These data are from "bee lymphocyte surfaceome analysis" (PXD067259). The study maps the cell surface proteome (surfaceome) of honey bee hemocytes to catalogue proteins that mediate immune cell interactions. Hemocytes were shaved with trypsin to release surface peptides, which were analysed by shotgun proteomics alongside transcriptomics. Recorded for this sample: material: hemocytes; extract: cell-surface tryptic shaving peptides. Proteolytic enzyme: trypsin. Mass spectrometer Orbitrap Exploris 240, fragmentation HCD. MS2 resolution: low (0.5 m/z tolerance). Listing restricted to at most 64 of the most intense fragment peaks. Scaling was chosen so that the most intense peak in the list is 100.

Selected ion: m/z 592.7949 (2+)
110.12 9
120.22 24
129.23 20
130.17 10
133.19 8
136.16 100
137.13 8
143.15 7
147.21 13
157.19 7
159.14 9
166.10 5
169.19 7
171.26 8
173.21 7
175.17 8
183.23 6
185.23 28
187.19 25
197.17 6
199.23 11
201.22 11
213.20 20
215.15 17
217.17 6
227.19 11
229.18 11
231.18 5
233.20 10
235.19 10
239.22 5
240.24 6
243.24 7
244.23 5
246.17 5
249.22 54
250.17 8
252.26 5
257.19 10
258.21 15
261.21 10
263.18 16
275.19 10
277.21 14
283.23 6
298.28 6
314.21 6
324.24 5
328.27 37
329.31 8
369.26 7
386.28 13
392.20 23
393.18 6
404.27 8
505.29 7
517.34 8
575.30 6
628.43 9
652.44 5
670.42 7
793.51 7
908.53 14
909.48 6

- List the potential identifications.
  YLDFEIEQK (confident, 99%)

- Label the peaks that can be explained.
  147.21 -> y1; 275.19 -> y2; 404.27 -> y3; 517.34 -> y4; 793.51 -> y6; 908.53 -> y7; 277.21 -> b2; 392.20 -> b3; 257.19 -> y2-H2O; 258.21 -> y2-NH3; 386.28 -> y3-H2O; 249.22 -> a2; 120.22 -> imm F; 393.18 -> b3 13C; 909.48 -> y7 13C

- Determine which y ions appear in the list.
  y1, y2, y3, y4, y6 and y7.

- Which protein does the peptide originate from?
  Pre-mRNA-processing factor 39 (LOC408850, A0A7M7L979), residues 684 to 692.